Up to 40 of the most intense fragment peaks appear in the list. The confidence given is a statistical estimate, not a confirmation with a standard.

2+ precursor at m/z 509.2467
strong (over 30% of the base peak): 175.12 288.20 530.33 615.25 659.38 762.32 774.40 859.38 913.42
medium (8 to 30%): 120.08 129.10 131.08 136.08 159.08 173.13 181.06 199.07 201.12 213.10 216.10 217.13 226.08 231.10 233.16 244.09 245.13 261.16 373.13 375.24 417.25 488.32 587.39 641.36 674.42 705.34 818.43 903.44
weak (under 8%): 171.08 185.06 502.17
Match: NEDELELR
Certainty: very strong
Error: +1.4 ppm | Intensity explained: 42% | Backbone bonds with an ion: 7 of 7 | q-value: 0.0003 | Residues the ladder does not order: none
Peak identities: 175.12 is y1; 216.10 is a2; 226.08 is b2-H2O; 244.09 is b2; 288.20 is y2; 417.25 is y3; 530.33 is y4; 641.36 is y5-H2O; 659.38 is y5; 774.40 is y6; 903.44 is y7

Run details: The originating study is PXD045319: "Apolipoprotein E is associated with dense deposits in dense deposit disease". Species of origin: Homo sapiens. Sample conditions: material: laser-microdissected glomeruli (FFPE kidney biopsy). Peptides were generated by digestion with trypsin.